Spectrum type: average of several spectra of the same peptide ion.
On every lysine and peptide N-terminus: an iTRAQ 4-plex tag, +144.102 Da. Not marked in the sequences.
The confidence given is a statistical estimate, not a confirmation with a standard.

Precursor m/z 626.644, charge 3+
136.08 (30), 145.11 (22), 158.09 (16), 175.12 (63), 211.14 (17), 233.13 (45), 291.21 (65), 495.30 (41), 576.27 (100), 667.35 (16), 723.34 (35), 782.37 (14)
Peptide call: TNTDFLPYN[+0.9840]GDGFK
Certainty: probable
Other contenders: none close
Molecular formula: C80[13C]6H124N18[15N]2O27 | Bonds covered: 5 of 13 | Source protein: Oxygen-evolving enhancer protein 2-1, chloroplastic (PSBP1, Q42029) | Protein positions: 91-104 | Organism: Arabidopsis thaliana | Order not shown by the fragments: T1-D4, L6-N9, G10-D11, G12-F13
Labelled peaks:
m/z 136.08: imm. Y
m/z 145.11: cleaved tag
m/z 211.14: internal LP
m/z 291.21: y1+
m/z 495.30: y3+
m/z 576.27: b4+
m/z 667.35: y5+
m/z 723.34: b5+

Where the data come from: Sample from Arabidopsis thaliana. Fragmentation used: HCD.